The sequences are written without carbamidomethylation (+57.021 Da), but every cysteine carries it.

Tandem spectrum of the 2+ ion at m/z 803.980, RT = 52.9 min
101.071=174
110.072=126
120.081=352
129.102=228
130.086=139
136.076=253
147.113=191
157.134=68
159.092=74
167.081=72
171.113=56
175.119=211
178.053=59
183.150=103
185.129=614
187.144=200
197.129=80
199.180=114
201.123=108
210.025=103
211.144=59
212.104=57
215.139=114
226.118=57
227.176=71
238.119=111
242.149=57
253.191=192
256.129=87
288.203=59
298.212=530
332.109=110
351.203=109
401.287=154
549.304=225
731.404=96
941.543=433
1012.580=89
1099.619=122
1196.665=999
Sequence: LALLPSAPLSQDLIR (99%)
Monoisotopic mass: 1605.9454 Da | Bond coverage: 10 of 14 | Organism: Homo sapiens
Assignments:
mz,ion
101.071,immonium Q
157.134,a_2
175.119,y_1
183.150,int LP-CO
185.129,b_2
199.180,int LL-CO
201.123,int LS
211.144,int LP
227.176,int LL
238.119,int PSA-H2O
256.129,int PSA
288.203,y_2
298.212,b_3
401.287,y_3
731.404,y_6
941.543,y_8
1012.580,y_9
1099.619,y_10
1196.665,y_11

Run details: Sample origin: Homo sapiens. The sample: material: ejaculated spermatozoa. Proteins were cut into peptides with trypsin. The fragmentation method was HCD.